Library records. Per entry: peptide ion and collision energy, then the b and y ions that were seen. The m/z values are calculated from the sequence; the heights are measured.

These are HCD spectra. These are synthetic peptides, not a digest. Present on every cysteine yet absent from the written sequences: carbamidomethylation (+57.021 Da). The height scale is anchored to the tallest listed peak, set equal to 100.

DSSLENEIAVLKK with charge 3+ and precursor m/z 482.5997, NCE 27
1. 147.113|7% "y1"
2. 203.066|28% "b2"
3. 244.184|1% "y4^2"
4. 275.208|9% "y2"
5. 279.702|4% "y5^2"
6. 290.098|4% "b3"
7. 336.244|4% "y6^2"
8. 388.292|14% "y3"
9. 400.766|2% "y7^2"
10. 403.182|1% "b4"
11. 457.787|13% "y8^2"
12. 487.360|13% "y4"
13. 522.308|48% "y9^2"
14. 532.225|1% "b5"
15. 558.397|45% "y5"
16. 578.850|46% "y10^2"
17. 622.366|100% "y11^2"
18. 646.268|1% "b6"
19. 665.882|11% "y12^2"
20. 671.481|13% "y6"
21. 775.310|5% "b7"
22. 800.524|6% "y7"
23. 914.567|12% "y8"
24. 1043.609|11% "y9"

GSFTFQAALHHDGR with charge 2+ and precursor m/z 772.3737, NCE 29
1. 175.119|9% "y1"
2. 232.140|100% "y2"
3. 292.129|10% "b3"
4. 347.167|41% "y3"
5. 393.177|29% "b4"
6. 438.725|4% "y8^2"
7. 484.226|67% "y4"
8. 502.755|6% "y9^2"
9. 540.245|9% "b5"
10. 576.289|28% "y10^2"
11. 621.285|89% "y5"
12. 626.813|23% "y11^2"
13. 700.347|14% "y12^2"
14. 734.369|52% "y6"
15. 739.341|7% "b7"
16. 743.863|3% "y13^2"
17. 805.406|75% "y7"
18. 810.378|7% "b8"
19. 876.443|87% "y8"
20. 923.462|6% "b9"
21. 1004.502|66% "y9"
22. 1060.521|16% "b10"
23. 1151.570|44% "y10"
24. 1197.580|5% "b11"
25. 1252.618|17% "y11"
26. 1312.607|17% "b12"

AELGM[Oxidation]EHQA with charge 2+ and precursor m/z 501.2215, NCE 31
1. 201.087|100% "b2"
2. 218.114|6% "y2"
3. 314.171|2% "b3"
4. 316.129|3% "y5^2"
5. 355.172|22% "y3"
6. 401.182|22% "y7^2"
7. 484.215|12% "y4"
8. 631.250|14% "y5"
9. 688.272|94% "y6"
10. 784.329|6% "b7"
11. 801.356|65% "y7"
12. 912.388|3% "b8"
13. 930.399|3% "y8"

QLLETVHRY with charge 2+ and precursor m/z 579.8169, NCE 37
1. 182.081|100% "y1"
2. 242.150|6% "b2"
3. 338.182|8% "y2"
4. 475.241|15% "y3"
5. 489.280|4% "b8^2"
6. 574.310|10% "y4"
7. 675.357|27% "y5"
8. 804.400|25% "y6"
9. 917.484|38% "y7"